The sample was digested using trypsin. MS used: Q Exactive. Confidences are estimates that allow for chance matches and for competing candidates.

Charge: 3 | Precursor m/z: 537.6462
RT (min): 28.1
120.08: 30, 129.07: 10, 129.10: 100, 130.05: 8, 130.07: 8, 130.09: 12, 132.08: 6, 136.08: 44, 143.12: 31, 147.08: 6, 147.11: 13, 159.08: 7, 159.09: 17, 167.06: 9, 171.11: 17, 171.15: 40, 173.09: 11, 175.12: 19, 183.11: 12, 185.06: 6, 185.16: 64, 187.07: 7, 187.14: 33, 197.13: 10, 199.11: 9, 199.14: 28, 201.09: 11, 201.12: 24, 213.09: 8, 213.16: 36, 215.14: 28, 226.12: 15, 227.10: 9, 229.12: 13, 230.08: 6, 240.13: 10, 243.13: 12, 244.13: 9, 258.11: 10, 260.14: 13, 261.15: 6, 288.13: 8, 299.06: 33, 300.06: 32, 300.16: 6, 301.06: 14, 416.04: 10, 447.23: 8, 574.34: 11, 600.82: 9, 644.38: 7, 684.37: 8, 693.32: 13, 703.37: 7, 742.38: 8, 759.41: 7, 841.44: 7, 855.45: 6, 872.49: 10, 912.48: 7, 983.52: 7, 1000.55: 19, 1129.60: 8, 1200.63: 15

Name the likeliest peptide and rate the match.
IVVVAEGAIDRNLNK
Probability correct: 0.99

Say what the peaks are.
mz,ion
147.11,y1 +K
261.15,y2 +N
644.38,y5 +RNL
759.41,y6 +D
872.49,y7 +I
1000.55,y9 +GA
1129.60,y10 +E
1200.63,y11 +A
600.82,y11(2+)
213.16,b2 +IV
129.10,y1-H2O
130.09,y1-NH3
244.13,y2-NH3
742.38,y6-NH3
983.52,y9-NH3
185.16,a2
258.11,internal AEG
300.16,internal VAE

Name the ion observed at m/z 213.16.
m/z 213.16 is due to b2, that is, the first 2 residues (IV), charge 1+.

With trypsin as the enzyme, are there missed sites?
Missed cleavage count: 1; located after R11.

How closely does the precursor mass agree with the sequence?
The expected m/z is 537.6457, making the error +1.0 ppm.

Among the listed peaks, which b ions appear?
b2.